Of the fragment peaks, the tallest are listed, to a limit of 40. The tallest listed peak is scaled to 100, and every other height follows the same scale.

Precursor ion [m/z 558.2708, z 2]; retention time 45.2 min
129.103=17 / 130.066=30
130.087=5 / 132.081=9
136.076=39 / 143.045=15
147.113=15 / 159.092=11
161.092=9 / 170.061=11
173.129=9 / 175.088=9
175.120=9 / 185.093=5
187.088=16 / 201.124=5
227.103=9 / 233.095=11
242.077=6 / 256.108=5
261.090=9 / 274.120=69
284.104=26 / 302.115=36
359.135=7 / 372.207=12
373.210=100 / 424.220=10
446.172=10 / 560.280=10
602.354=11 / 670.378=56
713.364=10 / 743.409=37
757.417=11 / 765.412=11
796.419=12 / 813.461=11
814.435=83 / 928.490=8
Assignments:
* 147.113 = y1 +K
* 373.210 = y3 +PE
* 670.378 = y6 +PSI
* 757.417 = y7 +S
* 814.435 = y8 +G
* 302.115 = b2 +DW
* 359.135 = b3 +G
* 446.172 = b4 +S
* 129.103 = y1-H2O
* 130.087 = y1-NH3
* 796.419 = y8-H2O
* 284.104 = b2-H2O
* 274.120 = a2
* 173.129 = int(SI-CO)
* 185.093 = int(SP)
* 201.124 = int(SI)
* 227.103 = int(PE)
* 159.092 = W immonium
Suggested sequence: DWGSPSIPEK
Chance of being right: 99%
Chemical formula: C50H74N12O17
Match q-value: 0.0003
Observed mass: 1114.527 Da

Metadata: Enzyme: trypsin. Instrument: Q Exactive (fragmentation by HCD).